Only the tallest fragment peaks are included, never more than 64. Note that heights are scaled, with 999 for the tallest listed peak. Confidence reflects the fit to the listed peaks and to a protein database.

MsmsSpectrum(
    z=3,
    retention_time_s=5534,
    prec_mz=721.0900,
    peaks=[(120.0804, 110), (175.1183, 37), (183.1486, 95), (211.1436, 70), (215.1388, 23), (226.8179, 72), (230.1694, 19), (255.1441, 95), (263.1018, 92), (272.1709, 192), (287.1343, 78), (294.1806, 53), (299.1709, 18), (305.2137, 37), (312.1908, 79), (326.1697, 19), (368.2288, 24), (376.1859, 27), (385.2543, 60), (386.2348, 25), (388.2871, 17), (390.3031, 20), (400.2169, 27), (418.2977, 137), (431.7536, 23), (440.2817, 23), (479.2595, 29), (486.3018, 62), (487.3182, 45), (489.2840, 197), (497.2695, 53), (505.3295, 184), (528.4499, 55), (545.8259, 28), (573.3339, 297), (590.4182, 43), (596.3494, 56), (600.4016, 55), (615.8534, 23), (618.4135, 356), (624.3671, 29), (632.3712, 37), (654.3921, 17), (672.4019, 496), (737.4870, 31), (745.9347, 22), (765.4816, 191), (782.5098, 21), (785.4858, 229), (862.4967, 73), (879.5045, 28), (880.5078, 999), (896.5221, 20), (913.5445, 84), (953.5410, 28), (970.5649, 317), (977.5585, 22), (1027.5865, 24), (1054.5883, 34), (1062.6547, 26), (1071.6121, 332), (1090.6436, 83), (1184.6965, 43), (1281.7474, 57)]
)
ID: (+304.21)-LSLFDPLTGQIVSTIPR [99%]
Chemical formula: C93[13C]7H166N22[15N]2O28 | Monoisotopic mass: 2160.2479 Da | Matched intensity: 89% | Bond coverage: 16 of 16 | Precursor neutral mass: 2160.248 Da
Labelled peaks:
| m/z | ion |
|---|---|
| 120.0804 | imm(F) |
| 175.1183 | y1+ |
| 183.1486 | int PL-CO |
| 211.1436 | int PL |
| 215.1388 | int LT |
| 255.1441 | y2-NH3+ |
| 263.1018 | int FD |
| 272.1709 | y2+ |
| 287.1343 | int TGQ |
| 294.1806 | int PLT-H2O |
| 299.1709 | int GQI |
| 305.2137 | tag ion |
| 312.1908 | int PLT |
| 326.1697 | int DPL |
| 368.2288 | y3-NH3+ |
| 376.1859 | int LFD |
| 385.2543 | y3+ |
| 390.3031 | a1+ |
| 400.2169 | int LTGQ |
| 418.2977 | b1+ |
| 486.3018 | y4+ |
| 487.3182 | b2-H2O+ |
| 497.2695 | int PLTGQ |
| 505.3295 | b2+ |
| 573.3339 | y5+ |
| 590.4182 | a3+ |
| 600.4016 | b3-H2O+ |
| 618.4135 | b3+ |
| 632.3712 | y12-H2O++ |
| 654.3921 | y6-H2O+ |
| 672.4019 | y6+ |
| 737.4870 | a4+ |
| 765.4816 | b4+ |
| 785.4858 | y7+ |
| 862.4967 | b5-H2O+ |
| 880.5078 | b5+ |
| 896.5221 | y8-NH3+ |
| 913.5445 | y8+ |
| 953.5410 | y9-NH3+ |
| 970.5649 | y9+ |
| 977.5585 | b6+ |
| 1054.5883 | y10-NH3+ |
| 1062.6547 | a7+ |
| 1071.6121 | y10+ |
| 1090.6436 | b7+ |
| 1184.6965 | y11+ |
| 1281.7474 | y12+ |

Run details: Cleaved with trypsin. Instrument = Orbitrap Fusion Lumos.